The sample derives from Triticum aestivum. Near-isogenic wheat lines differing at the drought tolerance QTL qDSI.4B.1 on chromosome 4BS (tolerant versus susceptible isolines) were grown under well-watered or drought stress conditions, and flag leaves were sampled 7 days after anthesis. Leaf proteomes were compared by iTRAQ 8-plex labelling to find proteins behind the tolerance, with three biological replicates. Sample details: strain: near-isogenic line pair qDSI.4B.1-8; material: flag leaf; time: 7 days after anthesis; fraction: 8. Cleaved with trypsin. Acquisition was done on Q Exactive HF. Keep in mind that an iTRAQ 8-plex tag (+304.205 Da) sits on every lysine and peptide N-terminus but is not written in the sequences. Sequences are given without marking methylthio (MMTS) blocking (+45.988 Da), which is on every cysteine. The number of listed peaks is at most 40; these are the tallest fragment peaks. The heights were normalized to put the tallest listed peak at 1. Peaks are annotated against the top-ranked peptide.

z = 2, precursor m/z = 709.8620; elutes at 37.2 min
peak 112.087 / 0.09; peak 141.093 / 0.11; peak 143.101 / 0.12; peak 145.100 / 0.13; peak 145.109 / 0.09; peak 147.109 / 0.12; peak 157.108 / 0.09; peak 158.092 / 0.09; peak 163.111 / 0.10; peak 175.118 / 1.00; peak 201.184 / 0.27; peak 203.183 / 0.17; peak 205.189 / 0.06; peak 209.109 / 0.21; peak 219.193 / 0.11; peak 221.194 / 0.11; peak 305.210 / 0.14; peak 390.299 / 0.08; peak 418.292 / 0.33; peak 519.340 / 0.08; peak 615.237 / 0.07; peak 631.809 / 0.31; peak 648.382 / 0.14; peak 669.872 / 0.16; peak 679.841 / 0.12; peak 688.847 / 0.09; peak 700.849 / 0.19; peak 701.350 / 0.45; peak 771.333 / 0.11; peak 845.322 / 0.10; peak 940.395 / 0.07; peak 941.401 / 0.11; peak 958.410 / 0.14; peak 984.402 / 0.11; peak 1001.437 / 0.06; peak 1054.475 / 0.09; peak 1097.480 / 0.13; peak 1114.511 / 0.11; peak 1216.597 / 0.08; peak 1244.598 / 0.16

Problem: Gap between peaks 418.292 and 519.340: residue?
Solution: Measured gap 101.048 versus residue mass 101.048: a match to threonine (T).

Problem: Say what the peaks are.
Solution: 112.087 imm R-NH3; 157.108 y1-H2O; 158.092 y1-NH3; 175.118 y1; 305.210 whole tag; 390.299 a1; 418.292 b1; 519.340 b2; 648.382 b3; 700.849 prec-H2O²⁺; 701.350 prec-NH3²⁺; 771.333 y6; 984.402 y8-NH3; 1216.597 a8; 1244.598 b8

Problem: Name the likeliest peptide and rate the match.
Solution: LTEGCSFRR (prob. 90%)